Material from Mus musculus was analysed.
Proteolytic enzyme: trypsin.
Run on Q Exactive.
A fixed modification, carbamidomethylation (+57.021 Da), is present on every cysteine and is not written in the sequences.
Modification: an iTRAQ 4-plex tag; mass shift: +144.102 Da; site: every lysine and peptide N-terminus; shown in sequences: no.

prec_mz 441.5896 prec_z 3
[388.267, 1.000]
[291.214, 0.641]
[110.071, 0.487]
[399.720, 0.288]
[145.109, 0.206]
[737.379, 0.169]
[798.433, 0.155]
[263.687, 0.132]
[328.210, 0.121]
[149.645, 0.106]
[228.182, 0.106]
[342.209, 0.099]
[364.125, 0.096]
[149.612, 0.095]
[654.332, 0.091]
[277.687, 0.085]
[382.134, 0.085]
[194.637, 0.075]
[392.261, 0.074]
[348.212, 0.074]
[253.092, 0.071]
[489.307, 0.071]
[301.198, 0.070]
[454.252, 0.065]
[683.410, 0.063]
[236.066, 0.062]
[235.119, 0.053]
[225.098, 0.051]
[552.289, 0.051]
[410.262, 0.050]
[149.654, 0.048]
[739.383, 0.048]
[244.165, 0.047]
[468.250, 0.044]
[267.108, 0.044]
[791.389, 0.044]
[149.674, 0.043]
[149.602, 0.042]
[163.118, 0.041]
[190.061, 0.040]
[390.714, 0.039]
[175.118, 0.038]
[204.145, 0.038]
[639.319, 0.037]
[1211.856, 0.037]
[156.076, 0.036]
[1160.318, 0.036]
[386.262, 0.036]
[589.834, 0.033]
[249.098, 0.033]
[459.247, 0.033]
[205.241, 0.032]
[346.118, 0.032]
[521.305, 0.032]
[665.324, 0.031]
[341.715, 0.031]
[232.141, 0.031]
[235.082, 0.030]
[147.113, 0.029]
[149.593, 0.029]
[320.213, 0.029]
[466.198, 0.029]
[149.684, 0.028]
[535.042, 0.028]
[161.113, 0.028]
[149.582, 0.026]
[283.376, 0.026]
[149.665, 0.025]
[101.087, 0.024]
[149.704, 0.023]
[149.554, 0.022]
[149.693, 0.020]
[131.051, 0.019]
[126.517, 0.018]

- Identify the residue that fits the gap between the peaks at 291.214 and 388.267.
  Gap 97.053: proline (P), residue mass 97.053.

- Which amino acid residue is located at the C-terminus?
  Lysine [K].

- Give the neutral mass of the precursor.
  1321.747 Da, which is the difference m/z − 1.00728 multiplied by 3.

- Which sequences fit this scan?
  1. KHEDHPK (highly likely)

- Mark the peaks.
  110.071 imm H, 145.109 intact tag, 194.637 y(2) 2+, 225.098 int(DH-CO), 235.119 int(HP), 249.098 int(HE-H2O), 253.092 int(DH), 267.108 int(HE), 277.687 b(2) 2+, 291.214 y(1), 342.209 b(3) 2+, 364.125 int(HED-H2O), 382.134 int(HED), 388.267 y(2), 390.714 b(4)-H2O 2+, 399.720 b(4) 2+, 459.247 b(5)-H2O 2+, 468.250 b(5) 2+, 683.410 b(3), 798.433 b(4)

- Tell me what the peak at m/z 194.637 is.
  The signal at m/z 194.637 corresponds to y(2) 2+, namely the last 2 residues (PK), charge 2+.